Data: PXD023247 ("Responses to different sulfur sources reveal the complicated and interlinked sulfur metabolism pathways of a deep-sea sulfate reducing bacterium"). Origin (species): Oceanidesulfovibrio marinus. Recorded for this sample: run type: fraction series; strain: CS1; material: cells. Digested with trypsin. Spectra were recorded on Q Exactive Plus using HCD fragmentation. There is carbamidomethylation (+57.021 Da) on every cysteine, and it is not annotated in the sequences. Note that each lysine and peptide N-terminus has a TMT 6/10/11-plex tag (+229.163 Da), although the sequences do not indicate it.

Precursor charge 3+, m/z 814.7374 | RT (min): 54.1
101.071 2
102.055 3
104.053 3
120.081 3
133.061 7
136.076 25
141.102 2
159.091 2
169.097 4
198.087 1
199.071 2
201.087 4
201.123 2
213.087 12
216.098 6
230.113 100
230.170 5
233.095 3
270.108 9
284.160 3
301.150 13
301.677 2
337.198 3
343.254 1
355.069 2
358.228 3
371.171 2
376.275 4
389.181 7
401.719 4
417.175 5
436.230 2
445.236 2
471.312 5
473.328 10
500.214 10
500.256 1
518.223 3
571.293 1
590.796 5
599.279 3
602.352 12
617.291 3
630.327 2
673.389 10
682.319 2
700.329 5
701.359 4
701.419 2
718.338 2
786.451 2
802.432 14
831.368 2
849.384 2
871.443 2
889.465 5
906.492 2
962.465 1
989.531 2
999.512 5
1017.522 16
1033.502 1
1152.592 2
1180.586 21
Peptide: QLMAESQYPDGFTVTMIAPN - firm, 99%
Molecular formula: C105[13C]4H169N24[15N]O34S2 | Theoretical neutral mass: 2441.1810 Da | Error: +3.8 ppm | Matched intensity: 78% | Measured neutral mass: 2441.190 Da | Order taken from the database: P9-I17
Identified fragments:
101.071 2 immonium Q
102.055 3 immonium E
104.053 3 immonium M
120.081 3 immonium F
133.061 7 y1
136.076 25 immonium Y
141.102 2 int. AP-CO
159.091 2 ?
169.097 4 int. AP
198.087 1 int. SQ-H2O
199.071 2 ?
201.087 4 int. AE
201.123 2 int. TV
213.087 12 y2-NH3
216.098 6 int. SQ
230.113 100 y2
230.170 5 cleaved tag
233.095 3 int. TM
270.108 9 int. PDG
284.160 3 ?
301.150 13 y3
301.677 2 ?
337.198 3 ?
343.254 1 ?
355.069 2 ?
358.228 3 b1
371.171 2 ?
376.275 4 ?
389.181 7 int. QYP
401.719 4 ?
417.175 5 int. PDGF
436.230 2 ?
445.236 2 ?
471.312 5 b2
473.328 10 ?
500.214 10 ?
500.256 1 ?
518.223 3 int. PDGFT
571.293 1 ?
590.796 5 ?
599.279 3 ?
602.352 12 b3
617.291 3 int. PDGFTV
630.327 2 ?
673.389 10 b4
682.319 2 ?
700.329 5 ?
701.359 4 ?
701.419 2 ?
718.338 2 ?
786.451 2 ?
802.432 14 b5
831.368 2 ?
849.384 2 ?
871.443 2 ?
889.465 5 b6
906.492 2 ?
962.465 1 ?
989.531 2 a7
999.512 5 b7-H2O
1017.522 16 b7
1033.502 1 y10-NH3
1152.592 2 a8
1180.586 21 b8